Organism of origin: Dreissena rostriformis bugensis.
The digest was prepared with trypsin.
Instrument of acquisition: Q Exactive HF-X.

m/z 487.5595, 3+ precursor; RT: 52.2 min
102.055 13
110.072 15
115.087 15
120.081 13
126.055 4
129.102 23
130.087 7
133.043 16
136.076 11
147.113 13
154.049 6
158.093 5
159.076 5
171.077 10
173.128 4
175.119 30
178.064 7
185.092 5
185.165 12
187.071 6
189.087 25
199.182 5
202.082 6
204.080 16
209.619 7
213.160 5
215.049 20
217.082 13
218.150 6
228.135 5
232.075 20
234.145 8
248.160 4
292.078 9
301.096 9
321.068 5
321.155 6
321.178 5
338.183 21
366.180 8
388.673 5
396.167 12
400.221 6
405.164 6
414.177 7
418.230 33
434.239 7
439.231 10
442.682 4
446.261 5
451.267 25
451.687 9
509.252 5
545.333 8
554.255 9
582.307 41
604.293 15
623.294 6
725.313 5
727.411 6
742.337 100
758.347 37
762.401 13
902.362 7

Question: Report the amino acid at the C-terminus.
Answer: Lysine, K.

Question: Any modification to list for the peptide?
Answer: No reportable modification.

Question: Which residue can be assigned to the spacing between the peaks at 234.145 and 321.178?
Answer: Delta = 87.033; match: serine (S) (residue mass 87.032).

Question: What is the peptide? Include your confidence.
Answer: EFHLNDTGEPSSK
Match probability: 0.99

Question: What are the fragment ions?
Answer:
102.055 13 a1
110.072 15 imm H
115.087 15 n/a
120.081 13 imm F
126.055 4 n/a
129.102 23 y1-18
130.087 7 y1-17
133.043 16 n/a
136.076 11 n/a
147.113 13 y1
154.049 6 n/a
158.093 5 n/a
159.076 5 n/a
171.077 10 n/a
173.128 4 n/a
175.119 30 n/a
178.064 7 n/a
185.092 5 n/a
185.165 12 n/a
187.071 6 n/a
189.087 25 n/a
199.182 5 n/a
202.082 6 n/a
204.080 16 n/a
209.619 7 y4(2+)
213.160 5 n/a
215.049 20 n/a
217.082 13 n/a
218.150 6 n/a
228.135 5 n/a
232.075 20 n/a
234.145 8 y2
248.160 4 n/a
292.078 9 n/a
301.096 9 n/a
321.068 5 n/a
321.155 6 b5(2+)
321.178 5 y3
338.183 21 n/a
366.180 8 n/a
388.673 5 n/a
396.167 12 b3-18
400.221 6 y4-18
405.164 6 n/a
414.177 7 b3
418.230 33 y4
434.239 7 n/a
439.231 10 n/a
442.682 4 n/a
446.261 5 n/a
451.267 25 n/a
451.687 9 n/a
509.252 5 b4-18
545.333 8 n/a
554.255 9 n/a
582.307 41 n/a
604.293 15 y6
623.294 6 b5-18
725.313 5 n/a
727.411 6 n/a
742.337 100 n/a
758.347 37 n/a
762.401 13 n/a
902.362 7 n/a

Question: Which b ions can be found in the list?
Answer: b3 and b5.

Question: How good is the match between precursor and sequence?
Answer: The computed m/z is 487.5599; the error is therefore -0.9 ppm.